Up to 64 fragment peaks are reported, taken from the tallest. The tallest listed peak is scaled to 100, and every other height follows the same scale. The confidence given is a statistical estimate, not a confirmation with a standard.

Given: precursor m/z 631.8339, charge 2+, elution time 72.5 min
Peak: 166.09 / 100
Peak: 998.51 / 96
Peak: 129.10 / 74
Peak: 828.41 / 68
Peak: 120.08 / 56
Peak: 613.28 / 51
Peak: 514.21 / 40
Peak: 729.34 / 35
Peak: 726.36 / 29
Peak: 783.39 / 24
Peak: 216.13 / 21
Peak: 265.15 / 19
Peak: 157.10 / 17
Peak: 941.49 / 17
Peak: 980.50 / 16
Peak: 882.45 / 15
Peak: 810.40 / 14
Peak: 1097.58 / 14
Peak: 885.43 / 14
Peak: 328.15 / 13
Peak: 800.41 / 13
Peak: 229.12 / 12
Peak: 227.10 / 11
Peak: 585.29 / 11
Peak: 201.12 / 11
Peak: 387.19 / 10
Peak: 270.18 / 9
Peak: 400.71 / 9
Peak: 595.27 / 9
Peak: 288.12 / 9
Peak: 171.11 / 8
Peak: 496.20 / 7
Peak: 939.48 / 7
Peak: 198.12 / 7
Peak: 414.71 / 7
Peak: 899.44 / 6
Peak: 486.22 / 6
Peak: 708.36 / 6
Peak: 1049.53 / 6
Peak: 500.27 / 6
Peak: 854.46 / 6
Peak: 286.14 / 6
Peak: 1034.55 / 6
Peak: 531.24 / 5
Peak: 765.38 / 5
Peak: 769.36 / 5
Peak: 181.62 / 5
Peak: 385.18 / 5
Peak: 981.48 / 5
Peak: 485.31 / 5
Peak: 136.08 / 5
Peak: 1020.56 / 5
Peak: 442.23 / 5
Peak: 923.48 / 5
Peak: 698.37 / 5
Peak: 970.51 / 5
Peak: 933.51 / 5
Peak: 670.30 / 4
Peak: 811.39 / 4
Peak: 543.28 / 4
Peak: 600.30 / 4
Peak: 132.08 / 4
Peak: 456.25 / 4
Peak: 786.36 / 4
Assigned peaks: 166.09: y1+ +F, 265.15: y2+ +V, 216.13: b2+ +SK, 442.23: b4+ +PE, 543.28: b5+ +T, 600.30: b6+ +G, 729.34: b7+ +E, 828.41: b8+ +V, 414.71: b8++, 941.49: b9+ +I, 998.51: b10+ +G, 1097.58: b11+ +V, 198.12: b2-H2O+, 810.40: b8-H2O+, 811.39: b8-NH3+, 923.48: b9-H2O+, 980.50: b10-H2O+, 981.48: b10-NH3+, 800.41: a8+, 129.10: internal GV-CO, 157.10: internal GV, 171.11: internal IG, 201.12: internal EV-CO, 227.10: internal PE, 229.12: internal EV, 270.18: internal VIG, 286.14: internal GEV, 288.12: internal ETG, 328.15: internal PET, 387.19: internal TGEV, 456.25: internal KPET, 514.21: internal PETGE, 613.28: internal PETGEV, 120.08: imm(F)
Plausible peptides:
* SKPETGEVIGVF (near certain)
PTMs: none
Precursor error: -1.7 ppm
Cleavages seen: 9 of 11
Termini: one end was not made by the enzyme

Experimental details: The sample was sourced from Arabidopsis thaliana. Conditions of this sample: genotype: DCS2 overexpression (YFP tag); treatment: immunoprecipitation bait DCS2 (YFP tag). Peptides were produced with trypsin as the protease. Note that the data were acquired on Orbitrap Fusion with HCD fragmentation.